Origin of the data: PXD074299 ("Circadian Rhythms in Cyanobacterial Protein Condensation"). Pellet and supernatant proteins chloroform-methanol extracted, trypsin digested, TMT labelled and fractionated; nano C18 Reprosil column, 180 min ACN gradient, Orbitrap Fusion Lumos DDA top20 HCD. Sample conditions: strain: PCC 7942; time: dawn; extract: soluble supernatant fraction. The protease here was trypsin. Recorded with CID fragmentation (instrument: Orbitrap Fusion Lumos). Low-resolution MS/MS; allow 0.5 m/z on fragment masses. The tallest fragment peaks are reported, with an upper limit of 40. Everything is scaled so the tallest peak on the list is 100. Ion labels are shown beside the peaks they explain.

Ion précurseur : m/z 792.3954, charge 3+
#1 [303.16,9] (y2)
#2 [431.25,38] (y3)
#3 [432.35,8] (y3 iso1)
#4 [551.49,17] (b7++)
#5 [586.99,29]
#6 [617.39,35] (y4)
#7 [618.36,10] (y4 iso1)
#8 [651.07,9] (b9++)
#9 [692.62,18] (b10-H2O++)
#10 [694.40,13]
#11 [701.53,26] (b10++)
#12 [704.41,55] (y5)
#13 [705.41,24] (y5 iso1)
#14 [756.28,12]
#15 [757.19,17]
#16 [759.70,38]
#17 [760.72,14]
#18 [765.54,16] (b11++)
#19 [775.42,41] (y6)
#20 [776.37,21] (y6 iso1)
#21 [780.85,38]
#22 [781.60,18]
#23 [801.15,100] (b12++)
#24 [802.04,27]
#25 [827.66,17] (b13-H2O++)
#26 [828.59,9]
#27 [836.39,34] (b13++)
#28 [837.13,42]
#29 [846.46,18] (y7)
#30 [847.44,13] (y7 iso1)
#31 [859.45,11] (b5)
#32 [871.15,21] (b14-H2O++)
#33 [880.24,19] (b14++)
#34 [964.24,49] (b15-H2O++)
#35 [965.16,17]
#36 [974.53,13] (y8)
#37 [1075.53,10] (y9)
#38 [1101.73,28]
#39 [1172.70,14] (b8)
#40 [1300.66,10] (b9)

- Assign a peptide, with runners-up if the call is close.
  1. (+229.16)-IEQQMNQAQTQAASWQQR | 99%

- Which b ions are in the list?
  b5, b7, b8, b9, b10, b11, b12, b13 and b14.

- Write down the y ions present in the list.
  y2, y3, y4, y5, y6, y7, y8 and y9.

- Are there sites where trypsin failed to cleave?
  None were missed.